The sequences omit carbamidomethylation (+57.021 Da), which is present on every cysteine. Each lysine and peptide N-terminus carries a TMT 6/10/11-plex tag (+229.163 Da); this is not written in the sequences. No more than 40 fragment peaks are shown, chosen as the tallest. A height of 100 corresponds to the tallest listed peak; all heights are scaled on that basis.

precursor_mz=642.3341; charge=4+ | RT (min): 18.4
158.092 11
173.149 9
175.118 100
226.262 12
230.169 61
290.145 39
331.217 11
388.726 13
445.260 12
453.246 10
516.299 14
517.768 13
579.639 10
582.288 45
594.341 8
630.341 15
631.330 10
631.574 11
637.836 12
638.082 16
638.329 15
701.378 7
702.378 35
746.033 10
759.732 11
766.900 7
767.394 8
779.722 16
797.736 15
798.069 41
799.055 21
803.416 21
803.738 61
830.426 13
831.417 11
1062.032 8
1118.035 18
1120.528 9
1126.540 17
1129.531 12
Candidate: TNANAEKTDEEEKEDR
ID confidence: 99%
Error: -2.1 ppm | Share of listed intensity explained: 68% | Bonds covered: 13 of 15 | Measured neutral mass: 2565.307 Da | Order not shown by the fragments: T8-D9, K13-E14
Annotated peaks: 175.118 = y1, 230.169 = whole tag, 582.288 = y7++, 798.069 = b15+++, 290.145 = y2, 702.378 = b9++, 638.082 = precursor-NH3++++, 638.329 = precursor-NH3++++ isotope, 630.341 = b4, 516.299 = b3, 388.726 = y4++, 517.768 = y6++, 830.426 = b6, 445.260 = b2, 637.836 = precursor-H2O++++, 331.217 = b1, 759.732 = b14+++, 831.417 = b11++, 158.092 = y1-NH3, 453.246 = y5++, 579.639 = y10+++, 746.033 = y15+++, 594.341 = b7++, 701.378 = b5, 766.900 = b10++

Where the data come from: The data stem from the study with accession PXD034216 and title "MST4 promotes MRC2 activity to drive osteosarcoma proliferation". The sample was taken from Homo sapiens. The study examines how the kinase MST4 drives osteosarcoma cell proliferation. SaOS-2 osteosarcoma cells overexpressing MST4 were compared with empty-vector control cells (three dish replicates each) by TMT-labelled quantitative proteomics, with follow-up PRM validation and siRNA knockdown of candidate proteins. The sample: strain: SaOS-2; material: osteosarcoma cells; tmt mix: MST4 overexpression and empty vector control, three replicates each. Protein digestion was performed with trypsin. Fragmentation by HCD; spectra measured on Orbitrap Fusion.